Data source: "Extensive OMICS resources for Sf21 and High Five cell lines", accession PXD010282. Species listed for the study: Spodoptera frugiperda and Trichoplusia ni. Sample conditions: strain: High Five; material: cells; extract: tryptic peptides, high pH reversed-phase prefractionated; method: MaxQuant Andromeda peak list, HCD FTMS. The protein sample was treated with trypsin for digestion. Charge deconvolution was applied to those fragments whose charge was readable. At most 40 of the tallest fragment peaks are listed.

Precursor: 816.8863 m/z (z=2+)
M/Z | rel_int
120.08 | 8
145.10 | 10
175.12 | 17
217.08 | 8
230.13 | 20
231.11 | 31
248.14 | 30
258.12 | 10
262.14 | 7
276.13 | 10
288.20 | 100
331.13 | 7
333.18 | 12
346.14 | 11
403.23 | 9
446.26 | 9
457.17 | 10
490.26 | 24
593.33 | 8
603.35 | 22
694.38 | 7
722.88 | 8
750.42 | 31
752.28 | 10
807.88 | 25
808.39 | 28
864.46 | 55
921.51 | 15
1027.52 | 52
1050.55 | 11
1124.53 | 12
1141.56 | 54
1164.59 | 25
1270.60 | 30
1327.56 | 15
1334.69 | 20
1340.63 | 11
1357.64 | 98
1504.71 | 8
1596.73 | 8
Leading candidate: QFSENYNFLSDIR (99%)
Modifications: none
Elemental formula: C73H105N19O24
Theoretical neutral mass: 1631.7580 Da
Share of listed intensity explained: 73%
Taxon: Trichoplusia ni
Assignments: 175.12 -> y1 | 288.20 -> y2 | 403.23 -> y3 | 490.26 -> y4 | 603.35 -> y5 | 750.42 -> y6 | 864.46 -> y7 | 1027.52 -> y8 | 1141.56 -> y9 | 1270.60 -> y10 | 1357.64 -> y11 | 1504.71 -> y12 | 276.13 -> b2 | 1124.53 -> y9-NH3 | 258.12 -> b2-H2O | 346.14 -> b3-NH3 | 752.28 -> b6-NH3 | 1327.56 -> b11-H2O | 248.14 -> a2 | 807.88 -> precursor-H2O++ | 217.08 -> int(SE) | 331.13 -> int(SEN) | 120.08 -> immonium F